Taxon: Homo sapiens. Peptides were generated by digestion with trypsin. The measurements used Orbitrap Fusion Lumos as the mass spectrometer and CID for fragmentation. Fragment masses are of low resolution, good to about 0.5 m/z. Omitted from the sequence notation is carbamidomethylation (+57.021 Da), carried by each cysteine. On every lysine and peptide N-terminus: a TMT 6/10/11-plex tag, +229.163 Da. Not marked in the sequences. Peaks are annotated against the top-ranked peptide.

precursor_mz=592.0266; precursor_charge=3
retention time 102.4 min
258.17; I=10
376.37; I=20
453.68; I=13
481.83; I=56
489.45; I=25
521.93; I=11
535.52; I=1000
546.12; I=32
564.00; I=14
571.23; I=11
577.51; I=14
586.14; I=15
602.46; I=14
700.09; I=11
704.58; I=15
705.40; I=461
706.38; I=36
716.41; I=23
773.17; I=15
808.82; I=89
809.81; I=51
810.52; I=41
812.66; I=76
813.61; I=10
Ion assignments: 489.45 = y2, 812.66 = y5, 535.52 = y7^2, 716.41 = y10^2, 705.40 = b4, 481.83 = b6^2, 706.38 = b4 isotope, 813.61 = y5 isotope
Likeliest peptide: LSCDTRPLILK
ID confidence: almost certain
PTMs: only the fixed ones; Calculated mass: 1773.0588 Da; Precursor error: -0.5 ppm; Bonds covered: 4 of 10; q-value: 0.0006; Precursor neutral mass: 1773.058 Da